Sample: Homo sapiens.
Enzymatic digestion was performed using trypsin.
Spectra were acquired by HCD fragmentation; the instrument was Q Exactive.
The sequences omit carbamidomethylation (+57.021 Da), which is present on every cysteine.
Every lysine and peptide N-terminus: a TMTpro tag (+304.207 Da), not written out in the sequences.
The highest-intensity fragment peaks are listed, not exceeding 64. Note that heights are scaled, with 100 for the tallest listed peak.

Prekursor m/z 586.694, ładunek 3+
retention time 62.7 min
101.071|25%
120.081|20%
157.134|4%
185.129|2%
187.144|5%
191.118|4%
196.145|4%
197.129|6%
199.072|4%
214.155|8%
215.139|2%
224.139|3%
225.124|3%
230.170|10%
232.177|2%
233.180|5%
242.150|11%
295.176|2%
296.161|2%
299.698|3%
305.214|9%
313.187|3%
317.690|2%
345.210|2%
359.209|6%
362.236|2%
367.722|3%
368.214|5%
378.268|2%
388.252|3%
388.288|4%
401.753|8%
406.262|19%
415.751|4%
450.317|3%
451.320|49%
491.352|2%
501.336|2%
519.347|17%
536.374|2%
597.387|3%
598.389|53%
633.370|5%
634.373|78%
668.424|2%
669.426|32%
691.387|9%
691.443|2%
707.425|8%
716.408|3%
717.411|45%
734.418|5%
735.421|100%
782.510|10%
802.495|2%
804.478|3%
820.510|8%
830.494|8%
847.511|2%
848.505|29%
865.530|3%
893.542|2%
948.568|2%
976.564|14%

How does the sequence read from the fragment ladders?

Charge 3+ and m/z 586.694 put the neutral mass of the precursor at 1757.060 Da.

y series from the C-terminal end, starting value H2O + H+ (19.018):
y1 451.320: +432.302 = K(+304.21)
y2 598.389: +147.069 = F
y3 669.426: +71.037 = A
y4 782.510: +113.084 = L/I
MH+ - last y ion: 975.56 = an unresolved gap

In the b series, reading runs from the N-terminus and begins at a proton (1.007):
b1 406.262: +405.255 = T with the terminal +304.21
b2 519.347: +113.085 = L/I
b3 634.373: +115.026 = D
b4 735.421: +101.048 = T
b5 848.505: +113.084 = L/I
b6 976.564: +128.059 = Q

The spectrum matches TLDTIQLAFK, whose calculated mass is 1757.058 Da. Caveat: nothing in these steps tells L from I.

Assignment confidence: high
What each peak is:
ion	m/z
b4	735.421
b3	634.373
y2	598.389
y1	451.320
b4-H2O	717.411
y3	669.426
b5	848.505
imm(Q)	101.071
imm(F)	120.081
b1	406.262
b2	519.347
b6	976.564
internal IQ	242.150
y4	782.510
cleaved tag	305.214
a5	820.510
b5-H2O	830.494
a4	707.425
internal IQ-CO	214.155
internal TI-H2O	197.129
internal TI-CO	187.144
internal LA-CO	157.134
internal QLA	313.187
y2^2+	299.698
internal TI	215.139
a6	948.568
b2-H2O	501.336
internal LA	185.129
y5-NH3	893.542
a1	378.268
a2	491.352